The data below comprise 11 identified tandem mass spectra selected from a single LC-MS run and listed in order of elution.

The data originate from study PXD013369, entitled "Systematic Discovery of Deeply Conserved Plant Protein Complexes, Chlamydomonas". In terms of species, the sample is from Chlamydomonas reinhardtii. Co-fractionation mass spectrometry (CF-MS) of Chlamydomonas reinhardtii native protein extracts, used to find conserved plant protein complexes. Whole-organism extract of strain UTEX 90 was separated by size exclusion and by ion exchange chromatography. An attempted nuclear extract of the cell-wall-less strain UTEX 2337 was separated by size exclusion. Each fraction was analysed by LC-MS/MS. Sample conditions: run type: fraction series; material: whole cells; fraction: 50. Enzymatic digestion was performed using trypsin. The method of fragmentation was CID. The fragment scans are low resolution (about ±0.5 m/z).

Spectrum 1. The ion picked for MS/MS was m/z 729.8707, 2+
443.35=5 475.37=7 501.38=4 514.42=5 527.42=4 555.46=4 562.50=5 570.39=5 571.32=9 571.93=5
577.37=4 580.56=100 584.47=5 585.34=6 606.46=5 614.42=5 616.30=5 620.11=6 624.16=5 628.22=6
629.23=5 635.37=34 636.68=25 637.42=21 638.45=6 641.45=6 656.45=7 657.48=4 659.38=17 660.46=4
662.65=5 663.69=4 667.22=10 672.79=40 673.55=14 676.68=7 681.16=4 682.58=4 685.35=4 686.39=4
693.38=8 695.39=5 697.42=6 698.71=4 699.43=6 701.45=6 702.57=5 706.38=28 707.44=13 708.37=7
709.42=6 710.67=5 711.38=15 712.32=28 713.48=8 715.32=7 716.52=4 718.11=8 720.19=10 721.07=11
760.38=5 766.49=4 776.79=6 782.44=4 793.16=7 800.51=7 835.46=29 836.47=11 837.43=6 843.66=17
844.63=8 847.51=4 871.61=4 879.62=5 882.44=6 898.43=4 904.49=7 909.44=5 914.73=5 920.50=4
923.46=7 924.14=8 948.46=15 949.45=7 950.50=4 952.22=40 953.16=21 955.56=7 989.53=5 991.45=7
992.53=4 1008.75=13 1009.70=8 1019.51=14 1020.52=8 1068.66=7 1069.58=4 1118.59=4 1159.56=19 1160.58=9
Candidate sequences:
1. SVLPASGSTPSNWR - secure
Precursor error: +0.4 ppm
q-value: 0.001
Species: Chlamydomonas reinhardtii
Order taken from the database: S1-L3, P4-A5, G7-S8, P10-S11, N12-R14
Labelled peaks: y3+ 475.37 | y5+ 659.38 | y6+ 760.38 | y8+ 904.49 | y9+ 991.45 | y11+ 1159.56 | y11++ 580.56 | b6+ 555.46 | b8+ 699.43 | b9+ 800.51 | b9-H2O+ 782.44 | parent-H2O++ 721.07 | y5+ isotope 660.46 | y9+ isotope 992.53 | y11+ isotope 1160.58

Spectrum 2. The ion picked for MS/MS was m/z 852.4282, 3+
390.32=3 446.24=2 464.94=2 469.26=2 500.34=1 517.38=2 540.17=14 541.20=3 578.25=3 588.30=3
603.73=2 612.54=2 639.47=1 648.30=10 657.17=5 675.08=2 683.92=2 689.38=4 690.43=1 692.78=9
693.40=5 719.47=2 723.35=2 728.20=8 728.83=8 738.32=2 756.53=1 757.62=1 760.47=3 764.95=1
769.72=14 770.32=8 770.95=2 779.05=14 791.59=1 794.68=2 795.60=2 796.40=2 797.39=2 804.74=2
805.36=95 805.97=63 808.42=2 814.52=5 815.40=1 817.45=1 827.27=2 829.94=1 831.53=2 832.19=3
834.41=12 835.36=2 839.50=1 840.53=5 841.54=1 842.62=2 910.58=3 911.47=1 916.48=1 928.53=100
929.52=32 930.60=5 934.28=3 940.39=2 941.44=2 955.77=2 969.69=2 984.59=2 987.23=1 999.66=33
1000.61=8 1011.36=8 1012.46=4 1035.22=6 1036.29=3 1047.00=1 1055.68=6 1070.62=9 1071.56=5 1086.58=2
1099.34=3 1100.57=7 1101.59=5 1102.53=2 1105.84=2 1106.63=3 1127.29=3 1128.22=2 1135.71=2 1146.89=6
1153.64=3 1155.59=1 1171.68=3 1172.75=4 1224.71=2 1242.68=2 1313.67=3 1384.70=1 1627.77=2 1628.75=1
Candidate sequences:
1. DPAGGAAPTTTAGSSAAATAPAATAATVAR - secure
Precursor error: +0.2 ppm
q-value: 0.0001
Species: Chlamydomonas reinhardtii
Order taken from the database: D1-A6, P8-T9, G13-A17, P21-A22, T27-R30
Labelled peaks: y5+ 517.38 | y6+ 588.30 | y7+ 689.38 | y8+ 760.47 | y10+ 928.53 | y11+ 999.66 | y12+ 1100.57 | y13+ 1171.68 | y19++ 808.42 | b6+ 469.26 | b7+ 540.17 | b9+ 738.32 | b11+ 940.39 | b12+ 1011.36 | b17++ 692.78 | b18++ 728.20 | b19++ 779.05 | b26++ 1055.68 | y13-H2O+ 1153.64 | y25-H2O++ 1070.62 | b17-H2O++ 683.92 | b19-H2O++ 769.72 | b20-H2O++ 805.36 | b16-H2O++ or y15-H2O++ 648.30 | b7+ isotope 541.20 | y7+ isotope 690.43 | y10+ isotope 929.52 | y11+ isotope 1000.61 | b12+ isotope 1012.46 | y12+ isotope 1101.59

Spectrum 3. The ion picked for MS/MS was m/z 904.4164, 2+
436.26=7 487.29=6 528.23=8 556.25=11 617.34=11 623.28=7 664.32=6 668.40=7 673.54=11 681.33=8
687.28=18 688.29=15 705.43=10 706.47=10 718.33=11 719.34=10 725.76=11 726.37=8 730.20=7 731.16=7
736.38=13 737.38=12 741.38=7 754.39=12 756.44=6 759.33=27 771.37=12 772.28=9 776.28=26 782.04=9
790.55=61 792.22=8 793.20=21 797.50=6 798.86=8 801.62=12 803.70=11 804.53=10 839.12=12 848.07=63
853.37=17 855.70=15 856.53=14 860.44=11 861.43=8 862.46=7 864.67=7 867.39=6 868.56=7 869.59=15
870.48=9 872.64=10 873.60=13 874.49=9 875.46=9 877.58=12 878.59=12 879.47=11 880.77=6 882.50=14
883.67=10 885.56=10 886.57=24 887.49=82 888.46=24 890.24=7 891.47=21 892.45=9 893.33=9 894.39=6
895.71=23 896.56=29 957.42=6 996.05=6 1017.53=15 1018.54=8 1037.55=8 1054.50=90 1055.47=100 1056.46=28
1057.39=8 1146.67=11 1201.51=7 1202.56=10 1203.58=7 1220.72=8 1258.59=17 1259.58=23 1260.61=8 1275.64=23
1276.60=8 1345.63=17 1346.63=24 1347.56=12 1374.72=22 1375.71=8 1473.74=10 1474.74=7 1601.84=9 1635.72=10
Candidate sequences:
1. TTFISGFPGESDEQHR - probable
Precursor error: +0.5 ppm
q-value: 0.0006
Species: Chlamydomonas reinhardtii
Order taken from the database: T1-I4, G9-E10, S11-R16
Labelled peaks: y6+ 771.37 | y8+ 957.42 | y9+ 1054.50 | y10+ 1201.51 | y11+ 1258.59 | y12+ 1345.63 | y12++ 673.54 | b7+ 754.39 | b10+ 1037.55 | y7-H2O+ 882.50 | b7-H2O+ 736.38 | a7+ 726.37 | parent-H2O++ 895.71

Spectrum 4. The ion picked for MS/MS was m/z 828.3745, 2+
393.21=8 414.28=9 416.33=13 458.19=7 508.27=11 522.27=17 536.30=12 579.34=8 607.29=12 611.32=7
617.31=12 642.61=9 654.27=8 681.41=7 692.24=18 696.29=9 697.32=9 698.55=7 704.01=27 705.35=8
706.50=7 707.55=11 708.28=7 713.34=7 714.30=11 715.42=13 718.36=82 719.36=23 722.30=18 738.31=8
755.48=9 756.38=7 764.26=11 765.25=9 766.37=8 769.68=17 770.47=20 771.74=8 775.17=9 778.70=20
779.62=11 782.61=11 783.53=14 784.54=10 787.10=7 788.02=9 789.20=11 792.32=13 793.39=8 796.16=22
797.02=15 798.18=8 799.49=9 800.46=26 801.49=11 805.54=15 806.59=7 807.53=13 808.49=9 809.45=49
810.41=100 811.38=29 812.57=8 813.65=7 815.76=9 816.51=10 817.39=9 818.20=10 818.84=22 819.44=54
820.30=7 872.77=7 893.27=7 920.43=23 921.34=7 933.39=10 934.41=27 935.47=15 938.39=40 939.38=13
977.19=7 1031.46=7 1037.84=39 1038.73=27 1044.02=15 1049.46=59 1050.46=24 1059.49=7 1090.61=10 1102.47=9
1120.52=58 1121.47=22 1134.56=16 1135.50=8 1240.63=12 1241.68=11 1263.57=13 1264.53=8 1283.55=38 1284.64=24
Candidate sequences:
1. AGLMYADDTPVEAM[Oxidation]R - secure
Precursor error: +0.8 ppm
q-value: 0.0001
Species: Chlamydomonas reinhardtii
Order taken from the database: A1-M4, D8-T9, P10-V11, A13-R15
Labelled peaks: y3+ 393.21 | y4+ 522.27 | y6+ 718.36 | y8+ 934.41 | y9+ 1049.46 | y10+ 1120.52 | y11+ 1283.55 | b5+ 536.30 | b6+ 607.29 | b7+ 722.30 | b9+ 938.39 | b11+ 1134.56 | b12+ 1263.57 | y9-H2O+ 1031.46 | y10-H2O+ 1102.47 | b9-H2O+ 920.43 | a5+ 508.27 | a6+ 579.34 | y6+ isotope 719.36 | b9-H2O+ isotope 921.34 | y8+ isotope 935.47 | b9+ isotope 939.38 | y9+ isotope 1050.46 | y10+ isotope 1121.47 | b11+ isotope 1135.50 | b12+ isotope 1264.53 | y11+ isotope 1284.64

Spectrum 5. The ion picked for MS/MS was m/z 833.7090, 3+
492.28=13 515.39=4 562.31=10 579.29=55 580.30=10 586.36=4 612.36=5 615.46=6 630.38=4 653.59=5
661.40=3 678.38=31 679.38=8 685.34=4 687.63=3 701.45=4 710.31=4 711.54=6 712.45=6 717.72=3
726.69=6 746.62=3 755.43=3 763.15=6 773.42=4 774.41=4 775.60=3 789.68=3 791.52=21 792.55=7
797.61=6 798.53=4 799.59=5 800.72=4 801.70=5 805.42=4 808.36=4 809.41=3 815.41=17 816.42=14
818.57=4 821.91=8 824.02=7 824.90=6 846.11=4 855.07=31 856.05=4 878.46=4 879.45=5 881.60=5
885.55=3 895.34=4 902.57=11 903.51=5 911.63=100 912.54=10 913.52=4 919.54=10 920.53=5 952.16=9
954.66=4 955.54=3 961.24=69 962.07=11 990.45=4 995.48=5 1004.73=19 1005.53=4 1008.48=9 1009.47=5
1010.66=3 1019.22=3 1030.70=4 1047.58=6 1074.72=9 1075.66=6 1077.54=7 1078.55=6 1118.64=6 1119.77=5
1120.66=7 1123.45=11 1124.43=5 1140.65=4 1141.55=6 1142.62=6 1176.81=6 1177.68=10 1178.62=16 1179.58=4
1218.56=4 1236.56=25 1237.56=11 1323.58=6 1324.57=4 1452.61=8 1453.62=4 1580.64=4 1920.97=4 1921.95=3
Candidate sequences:
1. YGSGPAC[Carbamidomethyl]DSLDLSEQQLVSC[Carbamidomethyl]ANK - secure
Precursor error: -0.1 ppm
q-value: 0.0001
Species: Chlamydomonas reinhardtii
Order taken from the database: Y1-D8, C20-K23
Labelled peaks: y4+ 492.28 | y5+ 579.29 | y6+ 678.38 | y7+ 791.52 | y8+ 919.54 | y9+ 1047.58 | y13++ 746.62 | b8+ 808.36 | b9+ 895.34 | b10+ 1008.48 | b11+ 1123.45 | b12+ 1236.56 | b13+ 1323.58 | b14+ 1452.61 | b15+ 1580.64 | b16++ 855.07 | b17++ 911.63 | b18+ 1920.97 | b18++ 961.24 | b19++ 1004.73 | y7-H2O+ 773.42 | b10-H2O+ 990.45 | b12-H2O+ 1218.56 | b18-H2O++ 952.16 | b11++ or y5-NH3+ 562.31 | b17-H2O++ or y8-NH3+ 902.57 | y5+ isotope 580.30 | y6+ isotope 679.38 | y7+ isotope 792.55 | y8+ isotope 920.53 | b10+ isotope 1009.47 | b11+ isotope 1124.43 | b12+ isotope 1237.56 | b13+ isotope 1324.57 | b14+ isotope 1453.62 | b18+ isotope 1921.95

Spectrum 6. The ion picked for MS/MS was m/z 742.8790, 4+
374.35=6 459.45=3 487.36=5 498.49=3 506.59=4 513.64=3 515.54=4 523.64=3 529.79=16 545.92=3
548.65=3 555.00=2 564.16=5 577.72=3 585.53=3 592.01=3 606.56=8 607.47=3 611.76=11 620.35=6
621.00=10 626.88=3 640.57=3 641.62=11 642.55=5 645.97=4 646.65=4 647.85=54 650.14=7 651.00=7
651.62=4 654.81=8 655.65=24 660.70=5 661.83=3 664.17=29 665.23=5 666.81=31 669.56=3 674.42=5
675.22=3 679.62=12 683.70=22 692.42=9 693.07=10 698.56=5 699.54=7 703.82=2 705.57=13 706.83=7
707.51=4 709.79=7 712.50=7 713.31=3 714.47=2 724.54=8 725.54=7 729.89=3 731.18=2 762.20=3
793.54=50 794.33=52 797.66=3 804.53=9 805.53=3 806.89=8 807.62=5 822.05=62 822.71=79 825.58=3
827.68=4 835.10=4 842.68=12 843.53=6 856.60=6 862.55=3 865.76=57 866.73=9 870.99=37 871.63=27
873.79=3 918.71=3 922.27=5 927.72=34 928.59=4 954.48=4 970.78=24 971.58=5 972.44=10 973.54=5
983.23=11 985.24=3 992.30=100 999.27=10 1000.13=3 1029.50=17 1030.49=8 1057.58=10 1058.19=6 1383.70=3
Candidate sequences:
1. AAHDFSLTEGPLSGPMGPLPHTLEPQLR - probable
Precursor error: -1.5 ppm
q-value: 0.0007
Species: Chlamydomonas reinhardtii
Order taken from the database: A1-E9, P11-L12, P15-M16, G17-R28
Labelled peaks: y12++ 679.62 | y14++ 793.54 | y15++ 822.05 | y16++ 865.76 | y18++ 970.78 | y18+++ 647.85 | y19++ 999.27 | y19+++ 666.81 | b9+ 972.44 | b10+ 1029.50 | b13++ 664.17 | b14+ 1383.70 | b14++ 692.42 | b9-H2O+ 954.48 | b9+ isotope 973.54 | b10+ isotope 1030.49

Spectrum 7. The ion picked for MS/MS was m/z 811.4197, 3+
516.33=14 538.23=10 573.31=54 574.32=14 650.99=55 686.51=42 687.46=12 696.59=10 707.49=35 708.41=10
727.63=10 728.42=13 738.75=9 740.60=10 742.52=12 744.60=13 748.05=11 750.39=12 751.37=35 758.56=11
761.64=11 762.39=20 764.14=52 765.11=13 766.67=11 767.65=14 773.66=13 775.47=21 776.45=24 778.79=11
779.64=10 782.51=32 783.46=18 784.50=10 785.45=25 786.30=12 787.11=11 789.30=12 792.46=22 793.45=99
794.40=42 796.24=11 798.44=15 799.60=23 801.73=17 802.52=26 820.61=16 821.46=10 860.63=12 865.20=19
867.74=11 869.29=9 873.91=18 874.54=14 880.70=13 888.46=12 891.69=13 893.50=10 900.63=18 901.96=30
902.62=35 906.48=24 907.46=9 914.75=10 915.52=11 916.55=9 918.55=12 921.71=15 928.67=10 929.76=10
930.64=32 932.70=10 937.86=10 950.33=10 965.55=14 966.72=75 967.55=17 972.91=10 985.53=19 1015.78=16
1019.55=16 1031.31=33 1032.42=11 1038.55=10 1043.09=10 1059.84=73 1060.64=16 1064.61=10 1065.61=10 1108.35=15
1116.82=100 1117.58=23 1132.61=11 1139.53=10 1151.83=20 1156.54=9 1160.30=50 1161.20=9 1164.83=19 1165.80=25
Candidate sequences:
1. LSNGEEYILIREDDVIGIMPR - secure
Precursor error: -1.8 ppm
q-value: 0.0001
Species: Chlamydomonas reinhardtii
Order taken from the database: E6-Y7, R11-D13, I18-R21
Labelled peaks: y4+ 516.33 | y5+ 573.31 | y6+ 686.51 | y7+ 785.45 | y8+ 900.63 | y11++ 650.99 | y12++ 707.49 | y13++ 764.14 | y14++ 820.61 | y16++ 966.72 | y17++ 1031.31 | y18++ 1059.84 | y19++ 1116.82 | y20++ 1160.30 | b7+ 793.45 | b8+ 906.48 | b9+ 1019.55 | b10+ 1132.61 | b16++ 930.64 | b18++ or y9+ 1015.78 | y5+ isotope 574.32 | y6+ isotope 687.46 | y7+ isotope 786.30 | b7+ isotope 794.40 | b8+ isotope 907.46

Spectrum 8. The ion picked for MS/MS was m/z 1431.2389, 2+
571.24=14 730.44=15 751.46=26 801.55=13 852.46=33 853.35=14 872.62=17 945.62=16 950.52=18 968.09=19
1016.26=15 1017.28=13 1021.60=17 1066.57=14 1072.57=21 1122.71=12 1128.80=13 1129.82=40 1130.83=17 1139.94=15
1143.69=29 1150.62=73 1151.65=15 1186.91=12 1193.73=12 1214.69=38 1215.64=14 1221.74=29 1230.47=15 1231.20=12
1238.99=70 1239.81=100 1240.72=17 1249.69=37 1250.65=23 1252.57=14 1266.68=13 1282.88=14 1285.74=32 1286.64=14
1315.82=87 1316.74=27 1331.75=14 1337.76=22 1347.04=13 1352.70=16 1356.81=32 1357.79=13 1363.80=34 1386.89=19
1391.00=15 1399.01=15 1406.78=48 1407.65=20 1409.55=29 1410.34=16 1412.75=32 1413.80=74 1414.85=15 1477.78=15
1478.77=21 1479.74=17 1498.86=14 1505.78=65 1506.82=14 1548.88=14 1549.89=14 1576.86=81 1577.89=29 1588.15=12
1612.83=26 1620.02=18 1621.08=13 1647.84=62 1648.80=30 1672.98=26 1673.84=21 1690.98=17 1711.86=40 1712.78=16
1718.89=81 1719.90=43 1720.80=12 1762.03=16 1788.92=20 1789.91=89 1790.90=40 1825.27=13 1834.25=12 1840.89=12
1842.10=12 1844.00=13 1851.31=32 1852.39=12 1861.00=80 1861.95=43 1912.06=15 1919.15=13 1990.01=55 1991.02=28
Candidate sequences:
1. GRPITPEQAAEVNAAAAAAAEAAAQEALAK - secure
Precursor error: -1.6 ppm
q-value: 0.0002
Species: Chlamydomonas reinhardtii
Order taken from the database: G1-E7, Q8-A9, A24-K30
Labelled peaks: y7+ 730.44 | y8+ 801.55 | y9+ 872.62 | y11+ 1072.57 | y12+ 1143.69 | y13+ 1214.69 | y14+ 1285.74 | y15+ 1356.81 | y17+ 1498.86 | y18+ 1612.83 | y19+ 1711.86 | y20+ 1840.89 | y21+ 1912.06 | b7+ 751.46 | b9+ 950.52 | b10+ 1021.60 | b11+ 1150.62 | b12+ 1249.69 | b13+ 1363.80 | b15+ 1505.78 | b16+ 1576.86 | b17+ 1647.84 | b18+ 1718.89 | b19+ 1789.91 | b20+ 1861.00 | b21+ 1990.01 | b20-NH3+ 1844.00 | a11+ 1122.71 | a14+ 1406.78 | a15+ 1477.78 | a16+ 1548.88 | a12+ or b26-H2O++ 1221.74 | b11+ isotope 1151.65 | y13+ isotope 1215.64 | b12+ isotope 1250.65 | y14+ isotope 1286.64 | y15+ isotope 1357.79 | b15+ isotope 1506.82 | b16+ isotope 1577.89 | b17+ isotope 1648.80 | y19+ isotope 1712.78 | b18+ isotope 1719.90 | b19+ isotope 1790.90 | b20+ isotope 1861.95 | b21+ isotope 1991.02

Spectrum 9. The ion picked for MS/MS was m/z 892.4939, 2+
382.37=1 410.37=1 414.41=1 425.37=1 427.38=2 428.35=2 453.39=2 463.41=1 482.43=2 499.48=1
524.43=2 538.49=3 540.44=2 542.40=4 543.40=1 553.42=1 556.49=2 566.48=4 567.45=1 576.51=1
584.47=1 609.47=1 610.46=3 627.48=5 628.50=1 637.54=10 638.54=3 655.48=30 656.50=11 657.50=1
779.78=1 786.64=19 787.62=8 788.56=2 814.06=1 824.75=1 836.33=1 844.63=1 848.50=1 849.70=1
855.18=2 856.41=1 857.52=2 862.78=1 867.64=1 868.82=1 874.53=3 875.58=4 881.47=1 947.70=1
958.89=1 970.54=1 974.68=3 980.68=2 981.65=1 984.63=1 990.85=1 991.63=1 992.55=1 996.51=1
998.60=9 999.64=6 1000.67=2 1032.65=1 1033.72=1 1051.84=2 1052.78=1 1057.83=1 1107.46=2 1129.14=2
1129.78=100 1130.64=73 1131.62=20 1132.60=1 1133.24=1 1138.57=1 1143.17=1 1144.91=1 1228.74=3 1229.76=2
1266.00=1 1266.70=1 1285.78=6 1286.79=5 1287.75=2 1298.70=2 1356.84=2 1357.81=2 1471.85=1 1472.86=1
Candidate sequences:
1. AGALDAGVPFVPLGQMLK - secure
Precursor error: +1.7 ppm
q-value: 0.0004
Species: Chlamydomonas reinhardtii
Order taken from the database: A1-D5, P9-V11, P12-K18
Labelled peaks: y7+ 786.64 | y10+ 1129.78 | y11+ 1228.74 | y12+ 1285.78 | y13+ 1356.84 | b5+ 428.35 | b7+ 556.49 | b8+ 655.48 | b11+ 998.60 | b7-H2O+ 538.49 | b8-H2O+ 637.54 | a8+ 627.48 | b8-H2O+ isotope 638.54 | b8+ isotope 656.50 | y7+ isotope 787.62 | b11+ isotope 999.64 | y10+ isotope 1130.64 | y11+ isotope 1229.76 | y12+ isotope 1286.79 | y13+ isotope 1357.81

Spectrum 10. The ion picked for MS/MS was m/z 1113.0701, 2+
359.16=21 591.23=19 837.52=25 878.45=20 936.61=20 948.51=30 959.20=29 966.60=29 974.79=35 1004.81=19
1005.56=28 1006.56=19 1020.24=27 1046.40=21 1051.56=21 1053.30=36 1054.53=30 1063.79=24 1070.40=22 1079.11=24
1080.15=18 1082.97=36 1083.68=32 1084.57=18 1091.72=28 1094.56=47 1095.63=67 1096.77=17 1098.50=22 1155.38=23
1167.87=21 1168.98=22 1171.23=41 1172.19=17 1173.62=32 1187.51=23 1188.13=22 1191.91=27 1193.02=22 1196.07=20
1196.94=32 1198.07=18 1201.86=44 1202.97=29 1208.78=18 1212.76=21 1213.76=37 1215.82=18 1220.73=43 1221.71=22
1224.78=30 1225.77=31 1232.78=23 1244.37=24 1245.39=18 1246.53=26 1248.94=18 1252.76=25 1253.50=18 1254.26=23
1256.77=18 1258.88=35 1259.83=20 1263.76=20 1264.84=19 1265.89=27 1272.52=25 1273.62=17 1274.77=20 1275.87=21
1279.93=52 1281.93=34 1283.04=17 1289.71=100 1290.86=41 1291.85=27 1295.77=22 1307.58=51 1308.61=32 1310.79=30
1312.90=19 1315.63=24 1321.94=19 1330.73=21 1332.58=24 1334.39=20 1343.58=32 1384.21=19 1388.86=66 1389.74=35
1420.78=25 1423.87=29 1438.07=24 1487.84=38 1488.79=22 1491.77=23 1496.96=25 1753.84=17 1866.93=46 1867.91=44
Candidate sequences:
1. FSGEAFVVVGNLQQVEAAMTK - probable
Precursor error: +2.6 ppm
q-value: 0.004
Species: Chlamydomonas reinhardtii
Order taken from the database: F1-V7, N11-L12, Q13-K21
Labelled peaks: y9+ 1005.56 | y11+ 1232.78 | y12+ 1289.71 | y13+ 1388.86 | y14+ 1487.84 | b8+ 837.52 | b9+ 936.61 | b12+ 1220.73 | b13-H2O+ 1330.73 | y9+ isotope 1006.56 | b12+ isotope 1221.71 | y12+ isotope 1290.86 | y13+ isotope 1389.74 | y14+ isotope 1488.79

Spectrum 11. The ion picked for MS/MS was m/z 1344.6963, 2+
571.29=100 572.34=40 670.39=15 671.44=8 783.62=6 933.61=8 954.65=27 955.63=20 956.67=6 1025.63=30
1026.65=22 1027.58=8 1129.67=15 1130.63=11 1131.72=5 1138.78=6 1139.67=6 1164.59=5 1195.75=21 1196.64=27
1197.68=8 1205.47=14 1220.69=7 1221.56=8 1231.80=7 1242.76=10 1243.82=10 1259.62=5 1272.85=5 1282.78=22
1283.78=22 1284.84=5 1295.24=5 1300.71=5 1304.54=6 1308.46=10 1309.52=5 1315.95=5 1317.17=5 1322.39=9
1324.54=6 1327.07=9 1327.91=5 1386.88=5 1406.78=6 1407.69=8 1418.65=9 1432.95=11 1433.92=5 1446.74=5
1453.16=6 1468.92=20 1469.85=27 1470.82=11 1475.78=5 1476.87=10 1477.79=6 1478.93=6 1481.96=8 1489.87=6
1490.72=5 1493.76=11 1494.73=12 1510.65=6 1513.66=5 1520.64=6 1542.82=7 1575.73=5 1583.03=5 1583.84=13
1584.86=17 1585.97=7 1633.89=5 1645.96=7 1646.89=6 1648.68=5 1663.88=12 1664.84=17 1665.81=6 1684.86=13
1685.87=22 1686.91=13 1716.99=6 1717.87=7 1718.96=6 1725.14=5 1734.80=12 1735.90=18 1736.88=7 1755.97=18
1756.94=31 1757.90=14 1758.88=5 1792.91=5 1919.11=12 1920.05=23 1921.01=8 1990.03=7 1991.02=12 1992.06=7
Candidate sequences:
1. ALSGDLAAAYATDWSGLAGNLVPLWR - secure
Precursor error: +2.7 ppm
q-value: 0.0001
Order taken from the database: A1-A8, G19-N20, P23-R26
Labelled peaks: y4+ 571.29 | y5+ 670.39 | y6+ 783.62 | y8+ 954.65 | y9+ 1025.63 | y10+ 1138.78 | y11+ 1195.75 | y12+ 1282.78 | y13+ 1468.92 | y14+ 1583.84 | y15+ 1684.86 | y16+ 1755.97 | y17+ 1919.11 | y18+ 1990.03 | b10+ 933.61 | b13+ 1220.69 | b14+ 1406.78 | b15+ 1493.76 | b17+ 1663.88 | b18+ 1734.80 | y24-H2O++ 1243.82 | b15-H2O+ 1475.78 | b17-H2O+ 1645.96 | b18-H2O+ 1716.99 | a21+ 1991.02 | y4+ isotope 572.34 | y8+ isotope 955.63 | y9+ isotope 1026.65 | y12+ isotope 1283.78 | b15+ isotope 1494.73 | b17-H2O+ isotope 1646.89 | b18-H2O+ isotope 1717.87